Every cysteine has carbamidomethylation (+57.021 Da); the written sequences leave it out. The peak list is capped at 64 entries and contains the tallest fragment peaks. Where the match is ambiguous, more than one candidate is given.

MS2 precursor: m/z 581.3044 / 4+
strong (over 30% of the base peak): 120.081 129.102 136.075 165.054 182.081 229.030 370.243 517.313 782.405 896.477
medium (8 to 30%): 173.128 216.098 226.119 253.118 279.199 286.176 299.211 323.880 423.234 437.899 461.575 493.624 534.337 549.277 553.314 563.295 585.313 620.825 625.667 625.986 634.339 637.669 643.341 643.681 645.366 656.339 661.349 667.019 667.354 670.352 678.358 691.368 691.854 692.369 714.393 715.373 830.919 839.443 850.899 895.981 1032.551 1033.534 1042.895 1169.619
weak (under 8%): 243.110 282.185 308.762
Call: KAVAFQNPQTHVIENLHAAAY
Chance of being right: 99%
Mods: none
Chemical formula: C105H160N30O30
Calculated monoisotopic mass: 2321.1917 Da
Precursor error: -1.4 ppm
Share of listed intensity explained: 54%
Cleavages seen: 13 of 20
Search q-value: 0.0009
Protein match: Cytochrome b-c1 complex subunit 2, mitochondrial (UQCRC2, P22695)
Protein's organism: Homo sapiens
Specificity: one end was not made by the enzyme
Order not shown by the fragments: A2-V3, N7-V12, I13-E14
Assigned peaks: {"y1 +Y": 182.08, "y2 +A": 253.12, "y20^4+": 549.28, "b3 +KAV": 299.21, "b4 +A": 370.24, "b5 +F": 517.31, "b6 +Q": 645.37, "b12^2+": 661.35, "b14^2+ +IE": 782.41, "b15^2+ +N": 839.44, "b16^2+ +L": 895.98, "b17^3+ +H": 643.34, "b18^3+ +A": 667.02, "b20^3+ +AA": 714.39, "b3-NH3": 282.19, "b15-NH3^2+": 830.92, "PQ internal": 226.12, "QN internal": 243.11, "PQTHV internal": 563.30, "F immonium": 120.08, "Y immonium": 136.08, "b17^3+ isotope": 643.68, "b18^3+ isotope": 667.35}

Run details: The material is from Homo sapiens. The sample: material: frontal cortex; clinical group: Alzheimer's disease. enzyme=Lys-N. The instrument was Orbitrap Eclipse, and the fragmentation method was HCD.